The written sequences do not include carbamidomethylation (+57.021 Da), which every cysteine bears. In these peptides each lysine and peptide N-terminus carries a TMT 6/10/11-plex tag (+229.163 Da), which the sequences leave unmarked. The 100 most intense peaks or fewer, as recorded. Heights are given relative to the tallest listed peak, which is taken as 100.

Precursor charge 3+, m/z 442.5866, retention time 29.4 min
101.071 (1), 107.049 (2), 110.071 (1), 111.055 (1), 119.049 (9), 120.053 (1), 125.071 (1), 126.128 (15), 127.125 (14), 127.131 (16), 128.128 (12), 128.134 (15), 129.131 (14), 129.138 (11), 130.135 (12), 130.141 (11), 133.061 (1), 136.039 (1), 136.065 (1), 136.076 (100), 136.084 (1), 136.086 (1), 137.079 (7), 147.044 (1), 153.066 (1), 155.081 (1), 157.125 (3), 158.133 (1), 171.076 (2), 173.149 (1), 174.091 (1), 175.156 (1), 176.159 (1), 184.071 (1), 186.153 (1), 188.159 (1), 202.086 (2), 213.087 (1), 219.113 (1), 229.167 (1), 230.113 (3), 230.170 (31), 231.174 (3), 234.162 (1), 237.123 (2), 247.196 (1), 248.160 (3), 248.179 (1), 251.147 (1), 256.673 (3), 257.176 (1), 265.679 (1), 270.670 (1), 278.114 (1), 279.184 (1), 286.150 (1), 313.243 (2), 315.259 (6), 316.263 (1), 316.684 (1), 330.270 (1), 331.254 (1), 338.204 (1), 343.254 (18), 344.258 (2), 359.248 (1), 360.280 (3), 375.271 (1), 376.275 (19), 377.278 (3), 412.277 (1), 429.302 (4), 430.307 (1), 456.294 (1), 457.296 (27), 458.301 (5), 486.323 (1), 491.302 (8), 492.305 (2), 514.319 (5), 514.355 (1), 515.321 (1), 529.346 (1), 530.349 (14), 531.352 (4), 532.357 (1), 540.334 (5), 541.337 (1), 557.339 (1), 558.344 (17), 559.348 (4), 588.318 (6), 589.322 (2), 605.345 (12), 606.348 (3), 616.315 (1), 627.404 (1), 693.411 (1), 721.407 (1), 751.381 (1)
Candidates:
#1 LNTYNDK | very strong, 98%
Precursor mass error: -1.0 ppm
Cleavages seen: 6 of 6
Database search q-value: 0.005
Protein's organism: Homo sapiens
Neutral mass: 1324.738 Da
Explained peaks:
ion	m/z
reporter ion	126.128
reporter ion	127.125
reporter ion	127.131
reporter ion	128.128
reporter ion	128.134
reporter ion	129.131
reporter ion	129.138
reporter ion	130.135
reporter ion	130.141
imm. Y	136.076
imm. Y 13C	137.079
intact tag	230.170
intact tag 13C	231.174
internal YN	278.114
a1	315.259
a1 13C	316.263
b1	343.254
b1 13C	344.258
y1-NH3	359.248
y1	376.275
y1 13C	377.278
a2	429.302
a2 13C	430.307
b2	457.296
b2 13C	458.301
y2	491.302
y2 13C	492.305
a3	530.349
a3 13C	531.352
a3 13C2	532.357
b3-H2O	540.334
b3-H2O 13C	541.337
b3	558.344
b3 13C	559.348
y3-NH3	588.318
y3-NH3 13C	589.322
y3	605.345
y3 13C	606.348
a4	693.411
b4	721.407
y4-NH3	751.381

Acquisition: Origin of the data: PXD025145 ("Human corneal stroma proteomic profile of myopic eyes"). The analysed material came from Homo sapiens. The sample: run type: fraction series; material: corneal stroma tissue (surgical lenticule); clinical group: myopia; tmt channels: low myopia (3 pools) and high myopia (3 pools); fraction: fraction 5. The enzyme used for digestion was trypsin. Spectra were recorded on Q Exactive using HCD fragmentation.